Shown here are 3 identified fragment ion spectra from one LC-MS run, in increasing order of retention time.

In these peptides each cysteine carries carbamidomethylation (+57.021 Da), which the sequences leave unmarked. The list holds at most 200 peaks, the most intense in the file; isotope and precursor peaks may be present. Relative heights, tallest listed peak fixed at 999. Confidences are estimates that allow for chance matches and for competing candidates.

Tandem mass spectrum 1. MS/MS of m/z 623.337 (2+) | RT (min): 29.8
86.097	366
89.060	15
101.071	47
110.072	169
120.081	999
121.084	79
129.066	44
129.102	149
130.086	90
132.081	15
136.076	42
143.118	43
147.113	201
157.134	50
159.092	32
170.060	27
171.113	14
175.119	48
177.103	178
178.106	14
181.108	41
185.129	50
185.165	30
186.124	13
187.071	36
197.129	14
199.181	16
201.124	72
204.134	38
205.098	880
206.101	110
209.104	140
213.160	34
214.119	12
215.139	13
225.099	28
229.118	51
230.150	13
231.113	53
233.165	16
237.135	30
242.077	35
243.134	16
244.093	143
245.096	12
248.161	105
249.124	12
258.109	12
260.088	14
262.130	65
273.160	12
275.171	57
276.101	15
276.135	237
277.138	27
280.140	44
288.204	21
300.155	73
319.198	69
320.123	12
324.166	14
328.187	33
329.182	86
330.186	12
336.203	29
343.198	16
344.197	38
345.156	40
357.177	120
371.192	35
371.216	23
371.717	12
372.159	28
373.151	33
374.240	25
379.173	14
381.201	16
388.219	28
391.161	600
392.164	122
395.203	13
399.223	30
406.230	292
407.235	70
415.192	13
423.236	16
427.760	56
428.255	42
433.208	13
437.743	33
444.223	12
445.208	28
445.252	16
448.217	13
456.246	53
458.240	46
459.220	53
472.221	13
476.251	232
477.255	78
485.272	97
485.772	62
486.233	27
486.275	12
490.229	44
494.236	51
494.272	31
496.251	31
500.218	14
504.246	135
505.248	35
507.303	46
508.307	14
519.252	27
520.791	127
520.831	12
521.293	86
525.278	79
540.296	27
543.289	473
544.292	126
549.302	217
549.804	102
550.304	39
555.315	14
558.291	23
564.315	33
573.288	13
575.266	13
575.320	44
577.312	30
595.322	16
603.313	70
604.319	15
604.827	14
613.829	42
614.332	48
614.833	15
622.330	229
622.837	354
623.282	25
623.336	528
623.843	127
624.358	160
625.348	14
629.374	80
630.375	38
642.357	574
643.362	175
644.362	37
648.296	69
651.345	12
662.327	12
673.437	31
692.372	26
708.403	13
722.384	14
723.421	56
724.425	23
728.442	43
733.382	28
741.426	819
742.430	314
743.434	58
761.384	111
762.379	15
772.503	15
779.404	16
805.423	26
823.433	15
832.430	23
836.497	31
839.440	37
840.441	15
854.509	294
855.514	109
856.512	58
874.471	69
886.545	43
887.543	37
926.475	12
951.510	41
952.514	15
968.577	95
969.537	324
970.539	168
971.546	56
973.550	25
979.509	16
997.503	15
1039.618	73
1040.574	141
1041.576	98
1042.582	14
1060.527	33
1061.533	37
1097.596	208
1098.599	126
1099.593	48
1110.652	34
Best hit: FGADIVVHSATK isolated at M+1 [confident]
Formula: C56H89N15O17
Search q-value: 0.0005
Ions assigned: 86.10 immonium L/I; 101.07 GA-28 internal; 110.07 immonium H; 120.08 immonium F; 121.08 immonium F M+1; 129.07 GA internal; 129.10 y1-18; 130.09 y1-17; 147.11 y1; 177.10 a2; 178.11 a2 M+1; 185.17 IV-28 internal; 187.07 AD internal; 201.12 DI-28 internal; 205.10 b2; 206.10 b2 M+1; 213.16 IV internal; 225.10 HS internal; 229.12 DI internal; 230.15 y2-18; 237.14 VH internal; 244.09 GAD internal; 245.10 GAD internal M+1; 248.16 y2; 276.14 b3; 277.14 b3 M+1; 300.16 ADI internal; 319.20 y3; 324.17 VHS internal; 328.19 DIV internal; 336.20 VVH internal; 357.18 GADI internal; 371.22 y7^2+; 371.72 y7^2+ M+1; 373.15 b4-18; 388.22 y4-18; 391.16 b4; 392.16 b4 M+1; 395.20 VHSA internal; 399.22 ADIV internal; 406.23 y4; 407.24 y4 M+1; 423.24 VVHS internal; 427.76 y8^2+; 476.25 a5; 477.26 a5 M+1; 485.27 y9^2+; 485.77 y9^2+ M+1; 486.23 b5-18; 486.28 y9^2+ M+2; 504.25 b5; 505.25 b5 M+1; 520.79 y10^2+; 521.29 y10^2+ M+1; 525.28 y5-18; 540.30 y11-18^2+; 543.29 y5; 544.29 y5 M+1; 549.30 y11^2+; 549.80 y11^2+ M+1; 550.30 y11^2+ M+2; 575.32 a6; 603.31 b6; 604.32 b6 M+1; 613.83 parent-18^2+; 614.33 parent-18^2+ M+1; 614.83 parent-18^2+ M+2; 622.84 parent^2+; 623.34 parent^2+ M+1; 623.84 parent^2+ M+2; 642.36 y6; 643.36 y6 M+1; 644.36 y6 M+2; 723.42 y7-18; 724.43 y7-18 M+1; 741.43 y7; 742.43 y7 M+1; 743.43 y7 M+2; 836.50 y8-18; 839.44 b8; 840.44 b8 M+1; 854.51 y8; 855.51 y8 M+1; 856.51 y8 M+2; 926.48 b9; 969.54 y9; 970.54 y9 M+1; 971.55 y9 M+2; 979.51 b10-18; 997.50 b10; 1040.57 y10; 1041.58 y10 M+1; 1042.58 y10 M+2; 1097.60 y11; 1098.60 y11 M+1; 1099.59 y11 M+2

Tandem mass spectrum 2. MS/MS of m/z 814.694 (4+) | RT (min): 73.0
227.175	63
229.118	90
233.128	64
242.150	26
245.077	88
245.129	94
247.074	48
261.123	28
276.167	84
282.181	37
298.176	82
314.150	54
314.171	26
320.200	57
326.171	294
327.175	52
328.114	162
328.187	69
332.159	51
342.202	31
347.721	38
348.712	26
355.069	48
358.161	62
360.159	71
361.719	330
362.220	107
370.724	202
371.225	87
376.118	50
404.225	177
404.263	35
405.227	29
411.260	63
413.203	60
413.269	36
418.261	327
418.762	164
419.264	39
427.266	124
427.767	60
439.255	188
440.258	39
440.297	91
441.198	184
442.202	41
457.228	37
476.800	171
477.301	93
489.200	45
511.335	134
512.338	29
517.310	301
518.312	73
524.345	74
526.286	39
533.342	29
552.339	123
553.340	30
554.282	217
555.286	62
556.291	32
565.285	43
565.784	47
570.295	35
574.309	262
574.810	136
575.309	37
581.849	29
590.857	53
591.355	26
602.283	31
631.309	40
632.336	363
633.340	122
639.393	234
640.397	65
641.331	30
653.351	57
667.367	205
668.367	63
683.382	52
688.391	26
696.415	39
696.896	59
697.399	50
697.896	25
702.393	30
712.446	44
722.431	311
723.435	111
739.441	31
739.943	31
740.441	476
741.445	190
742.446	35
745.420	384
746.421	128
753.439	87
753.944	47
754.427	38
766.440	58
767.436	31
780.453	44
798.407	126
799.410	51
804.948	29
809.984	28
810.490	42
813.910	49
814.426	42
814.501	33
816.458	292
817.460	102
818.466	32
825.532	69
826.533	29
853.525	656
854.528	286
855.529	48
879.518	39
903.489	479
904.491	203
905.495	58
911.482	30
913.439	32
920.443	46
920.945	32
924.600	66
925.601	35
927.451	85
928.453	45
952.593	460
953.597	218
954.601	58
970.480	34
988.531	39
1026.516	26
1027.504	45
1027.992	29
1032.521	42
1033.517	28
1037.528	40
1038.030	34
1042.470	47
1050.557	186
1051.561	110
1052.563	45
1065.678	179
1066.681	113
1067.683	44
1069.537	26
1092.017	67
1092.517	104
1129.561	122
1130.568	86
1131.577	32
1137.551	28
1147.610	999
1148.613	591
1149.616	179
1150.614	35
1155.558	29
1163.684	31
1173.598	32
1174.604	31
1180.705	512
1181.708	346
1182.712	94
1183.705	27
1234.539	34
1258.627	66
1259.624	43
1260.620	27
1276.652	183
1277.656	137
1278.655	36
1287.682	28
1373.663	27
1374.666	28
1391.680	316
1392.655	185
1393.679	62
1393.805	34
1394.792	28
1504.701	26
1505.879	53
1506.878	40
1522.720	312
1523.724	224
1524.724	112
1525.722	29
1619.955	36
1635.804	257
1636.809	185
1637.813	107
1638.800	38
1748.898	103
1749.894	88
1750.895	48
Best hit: RVALAQTLVLDPDIILMDEPFSALDIQTR isolated at M+2 [confident]
Formula: C145H241N37O45S
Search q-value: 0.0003
Ions assigned: 227.18 II internal; 229.12 LD internal; 242.15 IQ internal; 245.08 DE internal; 245.13 PF internal; 247.07 MD internal; 276.17 y2; 314.15 PFS-18 internal; 320.20 b6^2+; 326.17 LDP internal; 327.18 LDP internal M+1; 328.11 DPD internal; 328.19 VLD internal; 332.16 PFS internal; 342.20 DII internal; 360.16 LMD internal; 361.72 b7-18^2+; 362.22 b7-18^2+ M+1; 370.72 b7^2+; 371.23 b7^2+ M+1; 376.12 MDE internal; 404.23 y3; 405.23 y3 M+1; 418.26 b8-18^2+; 418.76 b8-18^2+ M+1; 419.26 b8-18^2+ M+2; 427.27 b8^2+; 427.77 b8^2+ M+1; 439.26 PDII internal; 440.26 PDII internal M+1; 440.30 b4; 441.20 LDPD internal; 442.20 LDPD internal M+1; 476.80 b9^2+; 477.30 b9^2+ M+1; 489.20 LMDE internal; 511.34 b5; 512.34 b5 M+1; 517.31 y4; 518.31 y4 M+1; 533.34 b10^2+; 552.34 PDIIL internal; 553.34 PDIIL internal M+1; 574.31 y10^2+; 574.81 y10^2+ M+1; 575.31 y10^2+ M+2; 581.85 b11-18^2+; 590.86 b11^2+; 591.36 b11^2+ M+1; 631.31 PFSALD internal; 632.34 y5; 633.34 y5 M+1; 639.39 b6; 640.40 b6 M+1; 683.38 PDIILM internal; 696.90 b13^2+; 697.40 b13^2+ M+1; 697.90 b13^2+ M+2; 712.45 a7; 722.43 b7-18; 723.44 b7-18 M+1; 740.44 b7; 741.45 b7 M+1; 742.45 b7 M+2; 745.42 y6; 746.42 y6 M+1; 753.44 b14^2+; 753.94 b14^2+ M+1; 809.98 b15^2+; 810.49 b15^2+ M+1; 816.46 y7; 817.46 y7 M+1; 818.47 y7 M+2; 825.53 a8; 826.53 a8 M+1; 853.53 b8; 854.53 b8 M+1; 855.53 b8 M+2; 903.49 y8; 904.49 y8 M+1; 905.50 y8 M+2; 924.60 a9; 925.60 a9 M+1; 952.59 b9; 953.60 b9 M+1; 954.60 b9 M+2; 1037.53 y18^2+; 1038.03 y18^2+ M+1; 1050.56 y9; 1051.56 y9 M+1; 1052.56 y9 M+2; 1065.68 b10; 1066.68 b10 M+1; 1067.68 b10 M+2; 1147.61 y10; 1148.61 y10 M+1; 1149.62 y10 M+2; 1150.61 y10 M+3; 1163.68 b11-17; 1180.71 b11; 1181.71 b11 M+1; 1182.71 b11 M+2; 1183.71 b11 M+3; 1276.65 y11; 1277.66 y11 M+1; 1278.66 y11 M+2; 1373.66 y12-18; 1374.67 y12-17; 1391.68 y12; 1504.70 y13-18; 1505.88 b14; 1506.88 b14 M+1; 1522.72 y13; 1523.72 y13 M+1; 1524.72 y13 M+2; 1525.72 y13 M+3; 1635.80 y14; 1636.81 y14 M+1; 1637.81 y14 M+2; 1748.90 y15; 1749.89 y15 M+1; 1750.90 y15 M+2

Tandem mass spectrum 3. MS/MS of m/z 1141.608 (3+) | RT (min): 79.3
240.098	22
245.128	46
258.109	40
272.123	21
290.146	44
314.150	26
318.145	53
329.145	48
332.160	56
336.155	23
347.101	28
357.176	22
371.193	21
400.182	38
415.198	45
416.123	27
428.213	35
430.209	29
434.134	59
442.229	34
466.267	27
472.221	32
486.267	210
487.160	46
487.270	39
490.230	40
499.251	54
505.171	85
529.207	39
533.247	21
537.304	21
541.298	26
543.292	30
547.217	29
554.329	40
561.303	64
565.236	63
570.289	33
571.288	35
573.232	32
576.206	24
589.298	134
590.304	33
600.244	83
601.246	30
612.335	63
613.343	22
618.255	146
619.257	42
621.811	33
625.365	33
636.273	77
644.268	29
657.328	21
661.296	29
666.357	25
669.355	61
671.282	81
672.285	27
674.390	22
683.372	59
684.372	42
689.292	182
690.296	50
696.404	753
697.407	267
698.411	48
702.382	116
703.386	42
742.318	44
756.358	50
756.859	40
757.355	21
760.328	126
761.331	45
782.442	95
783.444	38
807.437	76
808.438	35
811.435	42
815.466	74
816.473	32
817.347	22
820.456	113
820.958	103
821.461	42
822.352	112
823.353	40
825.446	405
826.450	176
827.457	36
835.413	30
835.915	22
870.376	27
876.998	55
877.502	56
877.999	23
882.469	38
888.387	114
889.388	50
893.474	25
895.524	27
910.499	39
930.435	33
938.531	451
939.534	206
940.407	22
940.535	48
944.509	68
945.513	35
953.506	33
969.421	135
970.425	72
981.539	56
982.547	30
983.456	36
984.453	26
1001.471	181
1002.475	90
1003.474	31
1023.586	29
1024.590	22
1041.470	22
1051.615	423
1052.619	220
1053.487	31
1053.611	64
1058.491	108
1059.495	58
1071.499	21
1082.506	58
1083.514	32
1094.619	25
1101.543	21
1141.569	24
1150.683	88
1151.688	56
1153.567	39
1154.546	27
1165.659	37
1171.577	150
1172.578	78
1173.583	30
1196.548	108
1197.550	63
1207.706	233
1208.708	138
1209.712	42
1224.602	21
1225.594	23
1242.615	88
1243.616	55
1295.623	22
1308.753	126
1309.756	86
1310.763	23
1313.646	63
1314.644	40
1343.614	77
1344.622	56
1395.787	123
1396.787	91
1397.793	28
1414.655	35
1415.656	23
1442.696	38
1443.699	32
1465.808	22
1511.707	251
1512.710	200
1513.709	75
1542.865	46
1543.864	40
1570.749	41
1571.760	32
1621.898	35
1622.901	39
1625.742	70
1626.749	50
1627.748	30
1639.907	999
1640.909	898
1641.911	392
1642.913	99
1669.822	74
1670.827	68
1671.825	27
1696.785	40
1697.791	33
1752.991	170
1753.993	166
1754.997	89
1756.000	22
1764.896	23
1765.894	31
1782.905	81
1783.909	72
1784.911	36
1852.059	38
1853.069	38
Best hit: ASCDALAAQLGIAAEQVLPFSTGVILEPLPVDR isolated at M+1 [confident]
Formula: C152H249N39O48S
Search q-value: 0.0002
Ions assigned: 240.10 EQ-18 internal; 245.13 PF internal; 258.11 EQ internal; 272.12 AAE internal; 290.15 y2; 314.15 PFS-18 internal; 318.15 FST-18 internal; 329.15 AEQ internal; 332.16 PFS internal; 336.16 FST internal; 347.10 CDA internal; 357.18 EQV internal; 371.19 DALA internal; 400.18 AAEQ internal; 416.12 b4-18; 428.21 AEQV internal; 434.13 b4; 486.27 y4; 487.16 b5-18; 487.27 y4 M+1; 490.23 PFSTG internal; 505.17 b5; 589.30 PFSTGV internal; 590.30 PFSTGV internal M+1; 600.24 b6-18; 601.25 b6-18 M+1; 618.26 b6; 619.26 b6 M+1; 661.30 a7; 671.28 b7-18; 672.29 b7-18 M+1; 689.29 b7; 690.30 b7 M+1; 696.40 y6; 697.41 y6 M+1; 698.41 y6 M+2; 742.32 b8-18; 760.33 b8; 761.33 b8 M+1; 807.44 y7-18; 808.44 y7-18 M+1; 820.46 y15^2+; 820.96 y15^2+ M+1; 821.46 y15^2+ M+2; 825.45 y7; 826.45 y7 M+1; 827.46 y7 M+2; 870.38 b9-18; 877.00 y16^2+; 877.50 y16^2+ M+1; 878.00 y16^2+ M+2; 888.39 b9; 889.39 b9 M+1; 938.53 y8; 939.53 y8 M+1; 940.54 y8 M+2; 983.46 b10-18; 984.45 b10-18 M+1; 1001.47 b10; 1002.48 b10 M+1; 1003.47 b10 M+2; 1041.47 b11-17; 1051.62 y9; 1052.62 y9 M+1; 1058.49 b11; 1059.50 b11 M+1; 1150.68 y10; 1151.69 y10 M+1; 1153.57 b12-18; 1154.55 b12-17; 1171.58 b12; 1172.58 b12 M+1; 1173.58 b12 M+2; 1207.71 y11; 1208.71 y11 M+1; 1209.71 y11 M+2; 1224.60 b13-18; 1225.59 b13-17; 1242.62 b13; 1243.62 b13 M+1; 1308.75 y12; 1309.76 y12 M+1; 1310.76 y12 M+2; 1313.65 b14; 1314.64 b14 M+1; 1395.79 y13; 1396.79 y13 M+1; 1397.79 y13 M+2; 1442.70 b15; 1443.70 b15 M+1; 1542.87 y14; 1543.86 y14 M+1; 1570.75 b16; 1571.76 b16 M+1; 1621.90 y15-18; 1622.90 y15-18 M+1; 1639.91 y15; 1640.91 y15 M+1; 1641.91 y15 M+2; 1642.91 y15 M+3; 1669.82 b17; 1670.83 b17 M+1; 1671.83 b17 M+2; 1752.99 y16; 1753.99 y16 M+1; 1755.00 y16 M+2; 1756.00 y16 M+3; 1764.90 b18-18; 1765.89 b18-17; 1782.91 b18; 1783.91 b18 M+1; 1784.91 b18 M+2; 1852.06 y17; 1853.07 y17 M+1

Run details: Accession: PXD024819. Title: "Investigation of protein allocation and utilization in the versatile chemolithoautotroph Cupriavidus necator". Species sampled: Cupriavidus necator H16. Experimental condition: strain: H16 (DSM 428); genome: GCA_000009285.2; material: whole cells; setting: chemostat steady state; medium: minimal medium, ammonium limitation (fructose carbon source); dilution rate: 0.25 per hour. Digestion protease: trypsin. How were the spectra acquired? On Q Exactive HF, using HCD.